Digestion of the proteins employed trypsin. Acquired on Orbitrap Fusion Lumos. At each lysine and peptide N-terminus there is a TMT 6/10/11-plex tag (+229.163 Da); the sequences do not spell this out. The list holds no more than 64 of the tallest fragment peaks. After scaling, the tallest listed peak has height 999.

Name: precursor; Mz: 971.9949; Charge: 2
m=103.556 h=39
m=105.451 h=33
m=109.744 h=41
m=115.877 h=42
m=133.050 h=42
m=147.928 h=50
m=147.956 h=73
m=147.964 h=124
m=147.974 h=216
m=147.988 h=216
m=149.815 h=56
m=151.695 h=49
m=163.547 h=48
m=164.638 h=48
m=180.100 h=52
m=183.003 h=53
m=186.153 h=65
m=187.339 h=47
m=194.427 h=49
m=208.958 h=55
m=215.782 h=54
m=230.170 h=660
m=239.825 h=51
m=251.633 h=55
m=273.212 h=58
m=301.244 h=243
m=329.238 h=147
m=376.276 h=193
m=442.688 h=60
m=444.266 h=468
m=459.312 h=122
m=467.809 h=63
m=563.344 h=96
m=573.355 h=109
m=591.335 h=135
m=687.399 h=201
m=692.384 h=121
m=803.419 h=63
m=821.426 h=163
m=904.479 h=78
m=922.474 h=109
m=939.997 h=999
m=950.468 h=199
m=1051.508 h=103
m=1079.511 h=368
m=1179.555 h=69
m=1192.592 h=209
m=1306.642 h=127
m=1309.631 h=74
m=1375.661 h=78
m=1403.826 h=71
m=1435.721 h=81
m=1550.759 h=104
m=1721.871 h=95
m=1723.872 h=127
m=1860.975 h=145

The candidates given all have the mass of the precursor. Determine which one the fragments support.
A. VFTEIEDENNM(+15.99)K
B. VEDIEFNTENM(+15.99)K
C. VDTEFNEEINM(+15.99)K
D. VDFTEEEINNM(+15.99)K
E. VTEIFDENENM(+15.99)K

D
Matching b and y ions: 4 for A, 3 for B, 5 for C, 10 for D and 3 for E.

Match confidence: firm, 99%
Ion assignments: 230.170 is whole tag; 301.244 is a1; 329.238 is b1; 376.276 is y1; 444.266 is b2; 459.312 is y2-CH4SO; 563.344 is a3; 573.355 is y3-CH4SO; 591.335 is b3; 687.399 is y4-CH4SO; 692.384 is b4; 803.419 is b5-H2O; 821.426 is b5; 922.474 is a6; 939.997 is prec-CH4SO++; 950.468 is b6; 1079.511 is b7; 1192.592 is b8; 1306.642 is b9; 1435.721 is y10-CH4SO; 1550.759 is y11-CH4SO